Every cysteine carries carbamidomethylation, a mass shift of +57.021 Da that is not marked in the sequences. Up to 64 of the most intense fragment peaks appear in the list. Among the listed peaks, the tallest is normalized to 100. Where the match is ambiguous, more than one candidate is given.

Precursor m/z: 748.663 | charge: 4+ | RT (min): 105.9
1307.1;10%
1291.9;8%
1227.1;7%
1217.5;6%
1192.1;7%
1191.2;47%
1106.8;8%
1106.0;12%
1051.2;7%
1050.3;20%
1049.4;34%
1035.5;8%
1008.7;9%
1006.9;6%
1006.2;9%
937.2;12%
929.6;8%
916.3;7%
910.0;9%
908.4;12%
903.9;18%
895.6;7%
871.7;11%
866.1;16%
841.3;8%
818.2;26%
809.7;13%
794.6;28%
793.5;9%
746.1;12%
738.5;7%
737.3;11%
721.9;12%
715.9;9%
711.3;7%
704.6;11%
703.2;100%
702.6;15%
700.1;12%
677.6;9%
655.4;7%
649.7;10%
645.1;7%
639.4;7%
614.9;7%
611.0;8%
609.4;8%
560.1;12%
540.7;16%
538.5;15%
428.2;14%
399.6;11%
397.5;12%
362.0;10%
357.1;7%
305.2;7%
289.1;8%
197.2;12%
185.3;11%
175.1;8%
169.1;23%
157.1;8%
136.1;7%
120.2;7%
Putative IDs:
1. IAPVCAGLISGFGAHSYVLGLDALAHLLR - 0.90
Molecular formula: C137H219N37O36S; Monoisotopic mass: 2990.6164 Da; Explained intensity: 24%; From protein: 3-dehydroquinate dehydratase (aroQ, A0A1S1P2F7); Protein positions: 116-144; Protein's organism: Methylorubrum extorquens
Labelled peaks: 1049.4 -> y20++, 903.9 -> y17++, 866.1 -> y16-H2O++, 538.5 -> y4, 908.4 -> y8, 560.1 -> y15+++, 1106.0 -> y21++, 397.5 -> y7++, 362.0 -> y6++, 793.5 -> y7, 175.1 -> y1, 157.1 -> a2 or y1-H2O, 609.4 -> y5, 895.6 -> b9, 120.2 -> immonium F, 305.2 -> y5++, 136.1 -> immonium Y

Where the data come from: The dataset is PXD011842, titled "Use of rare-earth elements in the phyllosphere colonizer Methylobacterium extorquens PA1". Sample source (organism): Methylorubrum extorquens PA1. Sample conditions: strain: PA1; material: bacterial cells. Cleavage enzyme: trypsin. Instrument = Orbitrap Fusion; fragmentation = HCD. Fragments were measured at unit resolution, so match them within 0.5 m/z.